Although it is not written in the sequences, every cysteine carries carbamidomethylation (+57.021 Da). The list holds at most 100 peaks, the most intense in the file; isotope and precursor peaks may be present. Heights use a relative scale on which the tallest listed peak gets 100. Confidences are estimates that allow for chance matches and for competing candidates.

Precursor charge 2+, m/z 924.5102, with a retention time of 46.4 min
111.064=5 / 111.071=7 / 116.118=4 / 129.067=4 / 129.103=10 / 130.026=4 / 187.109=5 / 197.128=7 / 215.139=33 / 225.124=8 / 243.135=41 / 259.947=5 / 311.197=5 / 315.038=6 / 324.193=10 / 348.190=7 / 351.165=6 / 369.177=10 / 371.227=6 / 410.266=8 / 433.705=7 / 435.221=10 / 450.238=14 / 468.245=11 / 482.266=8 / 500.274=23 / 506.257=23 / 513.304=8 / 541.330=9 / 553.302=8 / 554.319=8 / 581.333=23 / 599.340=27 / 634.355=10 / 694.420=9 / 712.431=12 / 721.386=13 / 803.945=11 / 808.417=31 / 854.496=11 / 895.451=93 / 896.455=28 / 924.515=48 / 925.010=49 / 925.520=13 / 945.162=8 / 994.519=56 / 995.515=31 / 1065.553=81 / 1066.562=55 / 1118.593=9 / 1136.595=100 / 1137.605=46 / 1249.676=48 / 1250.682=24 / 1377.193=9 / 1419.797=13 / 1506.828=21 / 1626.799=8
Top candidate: EIVSGLLAAVSSSKASNSK
Certainty: 0.99
Next best: n/a
Formula: C78H138N22O29 | Precursor mass error: +3.2 ppm | Intensity explained: 83% | Bond coverage: 14 of 18 | Source protein: Protein ITPRID2 (ITPRID2, P28290) | Neutral mass: 1847.006 Da | Order not shown by the fragments: E1-I2, G5-L6, N17-K19
Marked peaks:
129.103	y1-H2O
187.109	internal VS
215.139	a2
225.124	b2-H2O
243.135	b2
324.193	b3-H2O
348.190	y3
371.227	internal SGLL
435.221	y4
468.245	b5-H2O
506.257	y5
581.333	b6-H2O
599.340	b6
634.355	y6
694.420	b7-H2O
712.431	b7
721.386	y7
808.417	y8
854.496	b9
895.451	y9
896.455	y9 13C
924.515	prec++
925.010	prec++ 13C
994.519	y10
995.515	y10 13C
1065.553	y11
1066.562	y11 13C
1118.593	y12-H2O
1136.595	y12
1137.605	y12 13C
1249.676	y13
1250.682	y13 13C
1419.797	y15
1506.828	y16

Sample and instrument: Biological source: Homo sapiens. The peptides come from proteins digested with trypsin. Fragmentation: HCD.